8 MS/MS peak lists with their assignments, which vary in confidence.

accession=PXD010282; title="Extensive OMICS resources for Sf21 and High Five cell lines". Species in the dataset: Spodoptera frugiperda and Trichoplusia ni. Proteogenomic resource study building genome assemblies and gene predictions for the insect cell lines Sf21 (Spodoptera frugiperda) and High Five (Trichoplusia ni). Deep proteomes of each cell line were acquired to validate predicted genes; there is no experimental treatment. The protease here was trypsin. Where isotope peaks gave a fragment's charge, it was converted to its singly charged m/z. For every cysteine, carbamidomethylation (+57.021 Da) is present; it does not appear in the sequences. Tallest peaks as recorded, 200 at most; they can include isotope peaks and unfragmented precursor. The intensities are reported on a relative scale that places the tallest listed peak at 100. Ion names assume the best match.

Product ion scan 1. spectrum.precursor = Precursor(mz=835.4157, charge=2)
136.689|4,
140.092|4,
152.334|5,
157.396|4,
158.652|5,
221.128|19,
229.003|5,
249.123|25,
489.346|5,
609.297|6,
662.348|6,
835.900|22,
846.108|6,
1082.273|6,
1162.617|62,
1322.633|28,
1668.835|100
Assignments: 221.128 = a2; 249.123 = b2; 609.297 = y5; 1162.617 = y10; 1322.633 = y11
Match: TFVCPTEIIAFSER, probability 0.35; else TFVCPTEILAFSER, probability 0.25; else TFVCPTELIAFSER, probability 0.25
Mass alone cannot separate the I and L versions.

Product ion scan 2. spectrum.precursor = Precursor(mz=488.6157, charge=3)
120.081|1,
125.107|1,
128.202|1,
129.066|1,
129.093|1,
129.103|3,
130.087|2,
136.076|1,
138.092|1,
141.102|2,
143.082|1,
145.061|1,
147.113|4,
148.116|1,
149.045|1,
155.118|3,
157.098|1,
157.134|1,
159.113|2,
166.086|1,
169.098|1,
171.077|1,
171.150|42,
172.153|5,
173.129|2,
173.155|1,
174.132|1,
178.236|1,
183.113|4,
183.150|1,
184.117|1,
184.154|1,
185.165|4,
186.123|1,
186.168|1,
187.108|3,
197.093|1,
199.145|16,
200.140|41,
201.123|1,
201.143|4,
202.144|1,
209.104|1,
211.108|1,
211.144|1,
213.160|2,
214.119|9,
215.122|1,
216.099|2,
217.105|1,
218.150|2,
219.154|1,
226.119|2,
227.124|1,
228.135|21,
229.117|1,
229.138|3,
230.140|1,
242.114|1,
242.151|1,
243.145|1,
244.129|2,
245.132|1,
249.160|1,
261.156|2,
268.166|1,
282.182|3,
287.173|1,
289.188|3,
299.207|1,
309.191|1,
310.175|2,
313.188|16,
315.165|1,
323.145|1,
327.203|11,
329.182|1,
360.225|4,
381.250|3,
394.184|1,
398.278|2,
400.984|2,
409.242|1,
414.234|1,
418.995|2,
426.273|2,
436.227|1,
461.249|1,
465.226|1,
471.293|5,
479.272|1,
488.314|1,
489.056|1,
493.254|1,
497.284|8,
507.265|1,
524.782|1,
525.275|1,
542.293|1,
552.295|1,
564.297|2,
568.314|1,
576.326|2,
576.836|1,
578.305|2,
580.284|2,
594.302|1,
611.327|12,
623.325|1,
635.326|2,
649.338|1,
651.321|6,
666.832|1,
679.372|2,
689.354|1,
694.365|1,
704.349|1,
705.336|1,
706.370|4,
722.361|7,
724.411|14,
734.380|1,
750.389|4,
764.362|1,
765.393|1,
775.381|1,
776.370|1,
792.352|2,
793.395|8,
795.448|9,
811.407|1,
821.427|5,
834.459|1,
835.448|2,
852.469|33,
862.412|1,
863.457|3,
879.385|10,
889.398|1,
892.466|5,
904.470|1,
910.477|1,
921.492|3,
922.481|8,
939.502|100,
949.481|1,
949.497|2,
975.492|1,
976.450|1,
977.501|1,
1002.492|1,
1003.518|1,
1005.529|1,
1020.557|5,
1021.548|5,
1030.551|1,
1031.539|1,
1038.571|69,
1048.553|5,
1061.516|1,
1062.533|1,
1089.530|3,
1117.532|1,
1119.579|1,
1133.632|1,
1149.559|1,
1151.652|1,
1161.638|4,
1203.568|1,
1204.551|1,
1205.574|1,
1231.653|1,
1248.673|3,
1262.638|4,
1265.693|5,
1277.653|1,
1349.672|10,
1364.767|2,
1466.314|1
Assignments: 129.066 = internal GA; 129.103 = y1-18; 130.087 = y1-17; 143.082 = internal AA; 145.061 = internal SG; 147.113 = y1; 148.116 = y1 isotope; 159.113 = internal VS-28; 169.098 = internal VS-18; 171.150 = a2; 172.153 = a2 isotope; 173.155 = a2 2nd isotope; 185.165 = internal IV-28; 186.123 = internal VN-28; 186.168 = internal IV-28 isotope; 187.108 = internal VS; 199.145 = b2; 200.140 = y2-18; 201.123 = y2-17; 201.143 = y2-18 isotope; 202.144 = y2-18 2nd isotope; 209.104 = internal HA; 213.160 = internal IV; 214.119 = internal VN; 215.122 = internal VN isotope; 216.099 = internal SGA; 218.150 = y2; 219.154 = y2 isotope; 226.119 = internal VSG-18; 227.124 = internal VSG-18 isotope; 228.135 = internal NI; 229.138 = internal NI isotope; 230.140 = internal NI 2nd isotope; 242.151 = internal GAL; 244.129 = internal VSG; 245.132 = internal VSG isotope; 289.188 = y3; 313.188 = b3; 315.165 = internal VSGA; 323.145 = internal NHA; 327.203 = internal VNI; 329.182 = internal SGAL; 360.225 = y4; 394.184 = internal NHAA; 398.278 = a4; 409.242 = b4-17; 414.234 = internal NIVS; 426.273 = b4; 461.249 = y10-18^2; 497.284 = y5; 576.326 = y12^2; 594.302 = y6-17; 611.327 = y6; 724.411 = y7; 795.448 = y8; 835.448 = y9-17; 852.469 = y9; 921.492 = y10-18; 922.481 = y10-17; 939.502 = y10; 1020.557 = y11-18; 1021.548 = y11-17; 1038.571 = y11; 1151.652 = y12; 1248.673 = y13-17; 1265.693 = y13; 1364.767 = y14
Match: VVNIVSGALNHAAAK, probability 0.99
Bonds covered: 14 of 14 | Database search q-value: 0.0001 | Protein's organism: Trichoplusia ni

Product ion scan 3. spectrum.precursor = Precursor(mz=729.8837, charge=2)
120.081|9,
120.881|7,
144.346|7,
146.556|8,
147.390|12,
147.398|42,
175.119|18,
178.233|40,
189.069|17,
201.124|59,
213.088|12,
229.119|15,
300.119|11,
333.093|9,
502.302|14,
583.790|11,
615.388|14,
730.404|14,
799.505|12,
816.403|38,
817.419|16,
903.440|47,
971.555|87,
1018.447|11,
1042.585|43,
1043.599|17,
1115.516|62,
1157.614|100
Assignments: 175.119 = y1; 189.069 = b2; 201.124 = internal ID-28; 229.119 = internal ID; 502.302 = y4; 615.388 = y5; 799.505 = y7; 971.555 = y9; 1042.585 = y10; 1157.614 = y11
Match: MGIDAGDAIILVDR, probability 0.99
Bonds covered: 8 of 13 | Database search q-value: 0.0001 | Protein's organism: Trichoplusia ni

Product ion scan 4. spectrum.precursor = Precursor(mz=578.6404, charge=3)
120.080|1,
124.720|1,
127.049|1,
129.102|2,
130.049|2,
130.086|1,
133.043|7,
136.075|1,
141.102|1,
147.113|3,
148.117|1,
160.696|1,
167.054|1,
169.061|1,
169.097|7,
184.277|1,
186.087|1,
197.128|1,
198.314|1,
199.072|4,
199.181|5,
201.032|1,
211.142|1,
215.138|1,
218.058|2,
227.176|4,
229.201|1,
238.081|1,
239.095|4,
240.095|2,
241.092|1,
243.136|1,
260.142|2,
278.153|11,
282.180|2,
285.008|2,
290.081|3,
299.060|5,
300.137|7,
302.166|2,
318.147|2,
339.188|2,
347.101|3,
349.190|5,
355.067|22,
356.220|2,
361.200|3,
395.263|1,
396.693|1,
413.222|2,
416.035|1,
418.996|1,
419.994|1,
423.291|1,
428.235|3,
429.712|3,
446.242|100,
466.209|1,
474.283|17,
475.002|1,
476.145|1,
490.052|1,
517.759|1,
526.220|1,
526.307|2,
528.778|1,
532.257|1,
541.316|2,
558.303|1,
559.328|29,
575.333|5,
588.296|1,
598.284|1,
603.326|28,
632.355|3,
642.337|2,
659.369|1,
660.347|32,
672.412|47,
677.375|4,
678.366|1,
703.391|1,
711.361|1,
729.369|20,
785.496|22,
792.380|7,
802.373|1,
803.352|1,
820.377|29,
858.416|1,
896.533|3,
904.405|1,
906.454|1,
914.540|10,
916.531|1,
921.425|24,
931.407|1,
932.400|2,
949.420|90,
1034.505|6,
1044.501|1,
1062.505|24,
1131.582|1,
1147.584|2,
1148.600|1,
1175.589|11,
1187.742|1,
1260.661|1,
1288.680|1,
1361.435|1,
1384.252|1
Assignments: 120.080 = F immonium; 129.102 = y1-18; 130.086 = y1-17; 133.043 = C(cam) immonium; 141.102 = internal PA-28; 147.113 = y1; 148.117 = y1 isotope; 169.097 = internal PA; 199.181 = internal IL-28; 211.142 = internal IP; 215.138 = internal LE-28; 218.058 = internal GC; 227.176 = internal IL; 243.136 = internal LE; 260.142 = y2-18; 278.153 = y2; 282.180 = internal IPA; 290.081 = internal CE; 300.137 = internal PAM; 302.166 = b5^2; 347.101 = internal EGC; 349.190 = y3; 356.220 = internal EIL; 361.200 = b3; 395.263 = internal LIPA; 413.222 = internal IPAM; 428.235 = y4-18; 446.242 = y4; 466.209 = b8-18^2; 474.283 = b4; 476.145 = internal EGCE; 528.778 = y9-18^2; 559.328 = y5; 575.333 = a5; 588.296 = b10^2; 603.326 = b5; 632.355 = a6; 642.337 = b6-18; 660.347 = b6; 672.412 = y6; 785.496 = y7; 792.380 = a7; 802.373 = b7-18; 803.352 = b7-17; 820.377 = b7; 896.533 = y8-18; 914.540 = y8; 921.425 = a8; 931.407 = b8-18; 932.400 = b8-17; 949.420 = b8; 1034.505 = a9; 1044.501 = b9-18; 1062.505 = b9; 1131.582 = y10; 1175.589 = b10; 1288.680 = b11
Match: RFGLEGCEILIPAMK, probability 0.99
Bonds covered: 12 of 14 | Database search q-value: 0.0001

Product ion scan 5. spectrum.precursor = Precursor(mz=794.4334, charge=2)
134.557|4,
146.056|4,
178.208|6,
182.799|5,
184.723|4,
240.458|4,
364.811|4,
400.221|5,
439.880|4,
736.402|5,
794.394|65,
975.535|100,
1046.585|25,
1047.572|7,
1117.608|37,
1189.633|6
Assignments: 400.221 = b5; 736.402 = y7; 975.535 = y10; 1046.585 = y11; 1117.608 = b14
Match: AGASLAAAPAAPAPAPQR, probability 0.90
Bonds covered: 5 of 17 | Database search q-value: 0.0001 | Protein's organism: Trichoplusia ni

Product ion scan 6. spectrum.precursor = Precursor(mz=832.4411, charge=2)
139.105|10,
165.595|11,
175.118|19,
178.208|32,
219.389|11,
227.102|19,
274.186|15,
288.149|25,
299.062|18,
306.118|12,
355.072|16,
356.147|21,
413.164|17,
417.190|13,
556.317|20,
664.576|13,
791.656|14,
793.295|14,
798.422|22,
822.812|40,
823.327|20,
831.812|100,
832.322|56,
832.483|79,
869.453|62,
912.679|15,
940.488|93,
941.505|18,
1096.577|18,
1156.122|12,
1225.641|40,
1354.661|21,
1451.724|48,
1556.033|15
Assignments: 175.118 = y1; 227.102 = internal PE; 274.186 = y2; 413.164 = internal PEEG; 556.317 = y5; 798.422 = y7; 869.453 = y8; 940.488 = y9; 1096.577 = y11; 1354.661 = y13; 1451.724 = y14
Match: VIPEEGVAAQNPQGVR, probability 0.99
Bonds covered: 9 of 15 | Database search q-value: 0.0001 | Protein's organism: Trichoplusia ni

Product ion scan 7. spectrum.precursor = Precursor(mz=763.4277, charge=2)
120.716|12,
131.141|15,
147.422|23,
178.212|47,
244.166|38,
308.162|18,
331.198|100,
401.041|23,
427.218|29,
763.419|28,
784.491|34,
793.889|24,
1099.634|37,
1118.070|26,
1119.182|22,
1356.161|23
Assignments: 244.166 = y2; 308.162 = b3-18; 331.198 = y3; 427.218 = b4; 784.491 = y7; 1099.634 = y10
Match: (-17.03)-QTLTDSLVQILSPK, probability 0.90
Bonds covered: 4 of 13 | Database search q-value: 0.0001 | Protein's organism: Trichoplusia ni

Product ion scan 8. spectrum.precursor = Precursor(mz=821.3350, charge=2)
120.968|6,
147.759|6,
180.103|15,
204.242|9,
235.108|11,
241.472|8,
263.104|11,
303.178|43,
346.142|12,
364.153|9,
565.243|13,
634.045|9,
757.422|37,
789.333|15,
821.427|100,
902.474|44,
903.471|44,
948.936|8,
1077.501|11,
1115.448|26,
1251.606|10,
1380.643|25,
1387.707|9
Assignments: 235.108 = a2; 263.104 = b2; 303.178 = y2; 346.142 = b3-18; 364.153 = b3; 565.243 = y4; 789.333 = p-64^2; 1115.448 = y10-64
Match: DFTVSAM(+15.99)HGDM(+15.99)DQR, probability 0.90
Bonds covered: 4 of 13 | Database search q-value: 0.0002